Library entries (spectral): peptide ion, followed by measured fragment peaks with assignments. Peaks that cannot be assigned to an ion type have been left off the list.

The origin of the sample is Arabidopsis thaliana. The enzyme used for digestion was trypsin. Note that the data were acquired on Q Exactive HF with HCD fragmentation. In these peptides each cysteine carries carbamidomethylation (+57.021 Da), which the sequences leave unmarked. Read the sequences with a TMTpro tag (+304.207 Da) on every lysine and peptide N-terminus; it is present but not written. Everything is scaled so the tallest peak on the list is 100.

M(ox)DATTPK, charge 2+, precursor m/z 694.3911
305.215 13 whole tag
451.320 13 y1
452.249 5 b1
503.279 22 b2-CH4SO
548.373 100 y2
567.277 10 b2
574.316 9 b3-CH4SO
631.416 3 y3-H2O
632.395 5 y3-NH3
638.313 4 b3
649.421 19 y3
662.392 99 prec-CH4SO++
675.363 18 b4-CH4SO
733.446 4 y4-NH3
739.362 8 b4
750.468 8 y4
776.410 25 b5-CH4SO
821.505 15 y5
822.401 4 b5-H2O
840.408 10 b5
936.535 7 y6
Posterior probability: 99%

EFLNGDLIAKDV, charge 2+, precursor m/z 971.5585
120.081 9 immonium F
287.098 5 internal-NGD
305.214 43 whole tag
400.182 6 internal-LNGD
406.261 21 a1
434.256 100 b1
504.347 5 internal-AK
548.334 5 internal-KD
553.331 17 a2
581.325 67 b2
619.370 10 internal-AKD
647.405 12 y3-H2O
665.414 37 y3
694.408 40 b3
718.441 17 y4-H2O
732.456 4 internal-IAKD
736.451 59 y4
780.456 5 a4
808.448 25 b4
849.535 19 y5
855.508 6 b10++
913.019 10 b11++
962.621 21 y6
963.465 7 b6-NH3
980.498 72 b6
1065.587 5 a7
1076.556 4 b7-NH3
1093.583 39 b7
1134.667 15 y8
1178.673 4 a8
1206.667 27 b8
1248.707 9 y9
1277.703 11 b9
Posterior probability: 99%